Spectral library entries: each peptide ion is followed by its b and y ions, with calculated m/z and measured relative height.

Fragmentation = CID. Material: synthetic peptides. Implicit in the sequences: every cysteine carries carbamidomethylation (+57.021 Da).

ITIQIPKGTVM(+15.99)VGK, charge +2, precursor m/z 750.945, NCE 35
303.203 16 y3
450.238 16 y4
456.282 164 b4
523.307 33 y10++
569.366 131 b5
587.337 82 y11++
643.879 229 y12++
649.381 16 b12++
666.419 16 b6
677.892 33 b13++
694.403 82 y13++
707.376 82 y7
835.471 16 y8
932.523 999 y9
1045.607 164 y10
1051.651 16 b10
1173.666 49 y11
1198.686 33 b11
1297.755 33 b12
1354.776 16 b13

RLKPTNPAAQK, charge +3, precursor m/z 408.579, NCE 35
147.113 132 y1
199.647 12 b3++
248.174 36 b4++
257.653 433 y5++
270.192 96 b2
275.171 48 y2
298.698 96 b5++
314.674 36 y6++
346.208 144 y3
355.719 120 b6++
398.287 132 b3
417.246 132 y4
439.764 169 b8++
475.283 265 b9++
477.772 24 y9++
495.340 169 b4
514.298 999 y5
539.312 566 b10++
596.388 96 b5
628.341 132 y6
710.431 144 b6
729.389 12 y7
826.442 24 y8

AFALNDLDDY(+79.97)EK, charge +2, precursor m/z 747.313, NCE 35
219.113 90 b2
276.155 30 y2
290.150 270 b3
403.234 140 b4
431.665 50 y6++
489.179 70 y7++
517.277 160 b5
519.185 310 y3
546.200 160 y8++
602.742 270 y9++
632.304 220 b6
634.212 500 y4
638.261 509 y10++
711.795 509 y11++
860.415 260 b8
862.323 350 y6
975.442 190 b9
977.350 490 y7
1091.393 999 y8
1204.477 310 y9
1218.471 100 b10
1275.514 340 y10
1347.514 170 b11

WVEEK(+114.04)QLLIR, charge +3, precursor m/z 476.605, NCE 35
175.119 70 y1
201.147 70 y3++
257.689 380 y4++
286.155 250 b2
288.203 440 y2
321.719 90 y5++
393.693 120 b5++
401.287 999 y3
415.198 80 b3
442.787 180 y6++
507.309 90 y7++
514.371 969 y4
544.240 140 b4
570.806 50 b8++
571.830 599 y8++
621.364 410 y9++
627.348 40 b9++
642.430 190 y5
786.378 70 b5
914.437 30 b6

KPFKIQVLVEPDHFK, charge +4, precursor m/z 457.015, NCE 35
216.124 50 y3++
294.181 30 y2
322.164 440 y5++
373.223 20 b3
394.913 10 b10+++
421.268 30 b7++
431.240 60 y3
436.219 30 y7++
442.247 50 y11+++
477.810 100 b8++
492.761 20 y8++
501.318 20 b4
511.293 40 b13+++
527.345 200 b9++
533.968 40 y13+++
542.295 40 y9++
546.267 50 y4
560.315 60 b14+++
566.319 999 y14+++
591.866 110 b10++
614.402 40 b5
643.320 350 y5
697.906 30 b12++
726.914 20 y12++
772.362 50 y6
800.448 20 y13++
841.529 10 b7
871.431 60 y7